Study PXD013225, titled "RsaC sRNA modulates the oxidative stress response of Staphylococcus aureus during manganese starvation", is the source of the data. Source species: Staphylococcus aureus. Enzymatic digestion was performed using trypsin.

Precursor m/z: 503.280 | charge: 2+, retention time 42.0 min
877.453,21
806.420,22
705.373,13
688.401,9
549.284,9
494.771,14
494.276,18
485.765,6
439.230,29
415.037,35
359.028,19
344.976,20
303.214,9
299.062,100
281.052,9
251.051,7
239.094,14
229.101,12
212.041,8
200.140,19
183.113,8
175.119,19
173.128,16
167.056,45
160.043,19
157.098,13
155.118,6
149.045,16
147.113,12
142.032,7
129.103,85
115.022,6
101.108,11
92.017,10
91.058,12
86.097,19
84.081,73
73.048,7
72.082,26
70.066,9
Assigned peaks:
129.103 → y1-H2O
84.081 → imm. K-NH3
439.230 → y8++
72.082 → imm. V
806.420 → y7
877.453 → y8
200.140 → b2
494.276 → precursor-H2O++
494.771 → precursor-NH3++
705.373 → y6
147.113 → y1
101.108 → a1
303.214 → y2
549.284 → y4
183.113 → b2-NH3
Rank 1: KATGVMDRK 99%
Chemical formula: C41H76N14O13S
Bond coverage: 6 of 8
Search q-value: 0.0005
Protein: ATP synthase subunit alpha (atpA, P63675)
Protein positions: 132-140